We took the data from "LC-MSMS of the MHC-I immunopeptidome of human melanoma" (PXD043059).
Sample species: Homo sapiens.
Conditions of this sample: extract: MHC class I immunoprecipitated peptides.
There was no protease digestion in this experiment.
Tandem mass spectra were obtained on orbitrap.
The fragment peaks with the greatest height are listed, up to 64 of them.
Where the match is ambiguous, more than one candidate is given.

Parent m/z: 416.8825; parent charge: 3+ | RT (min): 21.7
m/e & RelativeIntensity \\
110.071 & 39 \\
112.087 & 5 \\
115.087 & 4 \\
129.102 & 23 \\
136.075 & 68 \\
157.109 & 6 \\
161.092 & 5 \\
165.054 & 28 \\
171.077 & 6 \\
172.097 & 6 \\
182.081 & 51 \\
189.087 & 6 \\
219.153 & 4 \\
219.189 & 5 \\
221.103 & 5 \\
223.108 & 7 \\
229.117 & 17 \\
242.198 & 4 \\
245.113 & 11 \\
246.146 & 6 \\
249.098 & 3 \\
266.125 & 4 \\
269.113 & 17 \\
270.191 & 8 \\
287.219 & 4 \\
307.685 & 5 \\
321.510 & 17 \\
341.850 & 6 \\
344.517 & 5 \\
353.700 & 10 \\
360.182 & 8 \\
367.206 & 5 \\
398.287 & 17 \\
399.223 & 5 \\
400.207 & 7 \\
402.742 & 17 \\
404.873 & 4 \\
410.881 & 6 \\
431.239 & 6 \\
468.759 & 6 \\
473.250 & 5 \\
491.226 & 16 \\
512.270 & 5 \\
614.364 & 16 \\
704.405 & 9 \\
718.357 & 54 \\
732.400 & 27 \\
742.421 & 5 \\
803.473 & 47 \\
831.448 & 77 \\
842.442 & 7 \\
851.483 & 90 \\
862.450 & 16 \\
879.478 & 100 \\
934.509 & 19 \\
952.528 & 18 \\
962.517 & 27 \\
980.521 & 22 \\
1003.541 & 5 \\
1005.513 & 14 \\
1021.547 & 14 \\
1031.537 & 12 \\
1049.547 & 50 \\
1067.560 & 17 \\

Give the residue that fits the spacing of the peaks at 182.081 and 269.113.
They sit 87.032 apart, and that matches serine (S) (residue mass 87.032).

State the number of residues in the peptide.
The peptide is 10 residues long.

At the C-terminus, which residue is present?
Tyrosine [Y].

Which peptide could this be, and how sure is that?
RLKTDQHTSY (99%)

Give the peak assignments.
[(879.478, "b7"), (851.483, "a7"), (136.075, "imm. Y"), (182.081, "y1"), (1049.547, "b9-H2O"), (110.071, "imm. H"), (962.517, "b8-H2O"), (980.521, "b8"), (952.528, "a8"), (269.113, "y2"), (1067.560, "b9"), (398.287, "b3"), (862.450, "b7-NH3"), (614.364, "b5"), (270.191, "b2"), (171.077, "TS-H2O internal"), (431.239, "b7-H2O²⁺"), (189.087, "TS internal"), (410.881, "prec-H2O³⁺"), (307.685, "b5²⁺"), (742.421, "b6"), (161.092, "TS-CO internal"), (112.087, "imm. R-NH3"), (242.198, "a2"), (266.125, "QH internal")]

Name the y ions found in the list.
y1 and y2.

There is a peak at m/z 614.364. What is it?
The signal at m/z 614.364 is annotated b5: the first 5 residues (RLKTD), charge 1+.